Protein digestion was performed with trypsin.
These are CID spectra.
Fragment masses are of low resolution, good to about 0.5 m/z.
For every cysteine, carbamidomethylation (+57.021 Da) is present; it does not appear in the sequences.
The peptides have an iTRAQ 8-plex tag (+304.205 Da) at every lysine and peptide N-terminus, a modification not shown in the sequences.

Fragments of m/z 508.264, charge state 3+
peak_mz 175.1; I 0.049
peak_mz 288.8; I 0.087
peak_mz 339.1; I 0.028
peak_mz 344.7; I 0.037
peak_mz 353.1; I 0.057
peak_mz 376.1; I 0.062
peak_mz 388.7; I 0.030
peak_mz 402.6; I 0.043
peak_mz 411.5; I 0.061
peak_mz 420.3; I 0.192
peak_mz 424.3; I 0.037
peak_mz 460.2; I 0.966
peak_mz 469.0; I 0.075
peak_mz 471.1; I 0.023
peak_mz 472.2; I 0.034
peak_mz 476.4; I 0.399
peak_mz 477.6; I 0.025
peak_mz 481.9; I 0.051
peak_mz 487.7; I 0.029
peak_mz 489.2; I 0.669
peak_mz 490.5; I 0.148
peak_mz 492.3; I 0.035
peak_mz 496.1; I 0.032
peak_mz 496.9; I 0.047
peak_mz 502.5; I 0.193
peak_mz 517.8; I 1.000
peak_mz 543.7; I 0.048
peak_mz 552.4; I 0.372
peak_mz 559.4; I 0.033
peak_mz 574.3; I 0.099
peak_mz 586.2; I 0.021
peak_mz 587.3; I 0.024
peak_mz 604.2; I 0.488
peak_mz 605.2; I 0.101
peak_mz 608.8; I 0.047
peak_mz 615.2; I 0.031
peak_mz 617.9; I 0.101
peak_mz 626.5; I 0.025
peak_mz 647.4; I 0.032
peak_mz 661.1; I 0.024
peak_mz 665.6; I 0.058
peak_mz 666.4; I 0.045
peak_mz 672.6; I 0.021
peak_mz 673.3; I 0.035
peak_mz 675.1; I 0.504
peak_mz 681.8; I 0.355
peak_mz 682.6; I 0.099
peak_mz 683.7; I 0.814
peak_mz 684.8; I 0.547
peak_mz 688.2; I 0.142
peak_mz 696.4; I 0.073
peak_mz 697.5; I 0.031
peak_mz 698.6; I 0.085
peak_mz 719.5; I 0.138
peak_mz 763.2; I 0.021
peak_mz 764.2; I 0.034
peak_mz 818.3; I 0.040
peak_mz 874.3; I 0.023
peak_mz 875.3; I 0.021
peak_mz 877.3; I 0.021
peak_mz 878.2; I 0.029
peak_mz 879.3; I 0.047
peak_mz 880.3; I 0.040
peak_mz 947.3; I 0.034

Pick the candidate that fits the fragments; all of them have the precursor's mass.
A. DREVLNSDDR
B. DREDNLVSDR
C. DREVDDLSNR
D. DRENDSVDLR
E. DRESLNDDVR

The answer is C. For the b and y ions, the match counts are 12 for A, 10 for B, 17 for C, 10 for D and 10 for E.

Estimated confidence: 0.99
Fragment assignments:
- y1+, 175.1
- y3+, 376.1
- y4+, 489.2
- y5+, 604.2
- y6+, 719.5
- y7+, 818.3
- y8+, 947.3
- y9++, 552.4
- b1+, 420.3
- b2++, 288.8
- b5++, 460.2
- b6++, 517.8
- b7++, 574.3
- b8++, 617.9
- b9++, 675.1
- b3-NH3+, 688.2
- parent-H2O+++, 502.5
- y5+ iso1, 605.2